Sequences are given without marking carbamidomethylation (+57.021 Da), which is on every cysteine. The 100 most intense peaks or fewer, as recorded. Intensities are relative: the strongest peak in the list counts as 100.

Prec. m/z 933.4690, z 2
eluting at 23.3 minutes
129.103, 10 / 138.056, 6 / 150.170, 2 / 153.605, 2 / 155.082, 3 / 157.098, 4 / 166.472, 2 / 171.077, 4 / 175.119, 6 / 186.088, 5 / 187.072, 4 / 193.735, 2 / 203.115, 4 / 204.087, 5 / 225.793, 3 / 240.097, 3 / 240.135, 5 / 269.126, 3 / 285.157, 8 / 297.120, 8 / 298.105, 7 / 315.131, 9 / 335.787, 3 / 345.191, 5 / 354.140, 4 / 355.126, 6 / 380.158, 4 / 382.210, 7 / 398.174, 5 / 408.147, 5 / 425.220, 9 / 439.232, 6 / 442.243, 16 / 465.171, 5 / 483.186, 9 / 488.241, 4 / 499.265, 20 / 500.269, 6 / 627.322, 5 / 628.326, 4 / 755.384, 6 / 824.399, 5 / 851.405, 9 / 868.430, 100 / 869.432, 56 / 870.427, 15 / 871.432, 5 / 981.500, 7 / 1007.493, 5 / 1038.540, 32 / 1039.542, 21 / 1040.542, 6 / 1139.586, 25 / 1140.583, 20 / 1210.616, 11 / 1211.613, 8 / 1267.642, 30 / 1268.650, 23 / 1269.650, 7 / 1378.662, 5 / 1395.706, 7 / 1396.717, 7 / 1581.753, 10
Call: GVQGEQGATGLP(ox)GAQGPP(ox)GR (75%) / something else (25%)
Observed mass: 1864.923 Da
Labelled peaks: 868.430 (y9), 869.432 (y9 isotope), 1038.540 (y11), 1267.642 (y14), 1139.586 (y12), 1268.650 (y14 isotope), 1039.542 (y11 isotope), 1140.583 (y12 isotope), 499.265 (y5), 442.243 (y4), 1210.616 (y13), 1581.753 (y17), 129.103 (a2), 425.220 (y4-NH3), 315.131 (int(QGE)), 851.405 (y9-NH3), 285.157 (b3), 297.120 (int(QGE-H2O)), 1211.613 (y13 isotope), 1396.717 (y15 isotope), 1395.706 (y15), 1269.650 (y14 2nd isotope), 755.384 (y8), 175.119 (y1), 1040.542 (y11 2nd isotope), 500.269 (y5 isotope), 1378.662 (y15-NH3), 627.322 (y6), 345.191 (y3), 186.088 (int(QG)), 157.098 (b2), 628.326 (y6 isotope), 171.077 (int(P(ox)G)), 187.072 (int(GE)), 155.082 (int(GP))

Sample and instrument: Species listed for the study: Rattus norvegicus and Cavia porcellus. Sample conditions: run type: fraction series; material: cochlea (whole tissue); health: healthy; extract: SDS-PAGE in-gel trypsin digest; fraction: gel slice 3. Enzyme used for proteolysis: trypsin. The instrument was Q Exactive, and the fragmentation method was HCD.